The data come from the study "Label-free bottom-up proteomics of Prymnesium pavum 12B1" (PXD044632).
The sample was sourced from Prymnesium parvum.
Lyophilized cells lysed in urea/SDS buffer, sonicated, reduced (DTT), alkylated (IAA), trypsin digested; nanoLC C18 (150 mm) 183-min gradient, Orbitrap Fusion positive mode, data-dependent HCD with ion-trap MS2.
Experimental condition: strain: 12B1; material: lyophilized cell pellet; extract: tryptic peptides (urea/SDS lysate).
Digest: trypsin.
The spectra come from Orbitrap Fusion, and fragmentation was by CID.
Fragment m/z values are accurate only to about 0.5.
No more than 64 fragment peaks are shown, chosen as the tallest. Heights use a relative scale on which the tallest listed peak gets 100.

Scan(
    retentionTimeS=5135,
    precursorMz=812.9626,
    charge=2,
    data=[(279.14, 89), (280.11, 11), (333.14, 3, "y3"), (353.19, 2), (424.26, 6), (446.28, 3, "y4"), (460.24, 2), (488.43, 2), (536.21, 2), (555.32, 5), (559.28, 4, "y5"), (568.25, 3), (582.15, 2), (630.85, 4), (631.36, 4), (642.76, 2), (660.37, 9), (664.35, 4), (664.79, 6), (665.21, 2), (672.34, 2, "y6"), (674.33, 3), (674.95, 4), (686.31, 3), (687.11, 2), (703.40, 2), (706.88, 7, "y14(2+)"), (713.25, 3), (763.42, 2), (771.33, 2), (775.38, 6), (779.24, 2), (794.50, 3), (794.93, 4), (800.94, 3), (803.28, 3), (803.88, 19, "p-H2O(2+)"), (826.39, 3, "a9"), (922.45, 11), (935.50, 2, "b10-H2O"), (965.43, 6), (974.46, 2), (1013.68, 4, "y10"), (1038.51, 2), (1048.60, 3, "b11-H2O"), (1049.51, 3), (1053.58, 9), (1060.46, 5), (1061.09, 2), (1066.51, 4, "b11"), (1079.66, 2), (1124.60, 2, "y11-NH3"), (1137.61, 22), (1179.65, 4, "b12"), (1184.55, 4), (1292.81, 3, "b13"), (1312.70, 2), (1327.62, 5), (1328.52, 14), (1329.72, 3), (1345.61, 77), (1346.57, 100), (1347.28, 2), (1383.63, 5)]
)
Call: IVVGDQGGQVLIIDAK - 90%
Mods: none; Calculated monoisotopic mass: 1623.9196 Da; Precursor mass error: -5.5 ppm; Intensity explained: 12%; Cleavages seen: 6 of 15; From protein: Coronin (AB1Y20_001373, A0AB34KBU8); Location: 75-90; Organism: Prymnesium parvum; Observed mass: 1623.911 Da; Residues the ladder does not order: I1-V2, V3-Q6, G7-V10, D14-K16